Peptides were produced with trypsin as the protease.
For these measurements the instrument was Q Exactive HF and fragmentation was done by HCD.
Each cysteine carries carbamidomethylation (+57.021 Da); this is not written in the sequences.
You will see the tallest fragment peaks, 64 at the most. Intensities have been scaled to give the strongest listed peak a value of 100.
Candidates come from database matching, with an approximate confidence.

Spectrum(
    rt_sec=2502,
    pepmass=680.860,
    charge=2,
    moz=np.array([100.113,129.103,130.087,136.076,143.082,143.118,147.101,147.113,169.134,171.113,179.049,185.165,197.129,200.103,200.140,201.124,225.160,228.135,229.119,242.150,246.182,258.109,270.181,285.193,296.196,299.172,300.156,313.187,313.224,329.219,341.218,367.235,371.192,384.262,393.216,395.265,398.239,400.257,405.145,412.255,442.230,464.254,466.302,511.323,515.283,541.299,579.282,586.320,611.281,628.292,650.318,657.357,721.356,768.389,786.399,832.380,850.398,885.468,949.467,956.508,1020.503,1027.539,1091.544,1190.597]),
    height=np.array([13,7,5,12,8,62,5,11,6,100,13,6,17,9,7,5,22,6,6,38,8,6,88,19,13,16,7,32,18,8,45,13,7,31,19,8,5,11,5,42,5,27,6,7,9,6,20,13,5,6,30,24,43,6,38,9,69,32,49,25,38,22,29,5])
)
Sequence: GLVAAVEAADAM[Oxidation]VK
P(correct): 99%
Alternatives: nothing close
Elemental formula: C58H101N15O20S
Monoisotopic mass: 1359.7068 Da
Explained intensity: 80%
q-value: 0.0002
Precursor neutral mass: 1359.705 Da
Peak labels: 147.113 (y1) | 246.182 (y2) | 393.216 (y3) | 464.254 (y4) | 579.282 (y5) | 650.318 (y6) | 721.356 (y7) | 850.398 (y8) | 949.467 (y9) | 1020.503 (y10) | 1091.544 (y11) | 171.113 (b2) | 270.181 (b3) | 341.218 (b4) | 412.255 (b5) | 511.323 (b6) | 129.103 (y1-H2O) | 130.087 (y1-NH3) | 329.219 (y3-CH4SO) | 400.257 (y4-CH4SO) | 515.283 (y5-CH4SO) | 586.320 (y6-CH4SO) | 657.357 (y7-CH4SO) | 786.399 (y8-CH4SO) | 832.380 (y8-H2O) | 885.468 (y9-CH4SO) | 956.508 (y10-CH4SO) | 1027.539 (y11-CH4SO) | 143.118 (a2) | 313.224 (a4) | 384.262 (a5) | 143.082 (internal-AA) | 201.124 (internal-VE-CO) | 229.119 (internal-VE) | 242.150 (internal-VAA) | 258.109 (internal-AAD) | 300.156 (internal-AVE) | 371.192 (internal-AAVE) | 405.145 (internal-ADAM[Oxidation])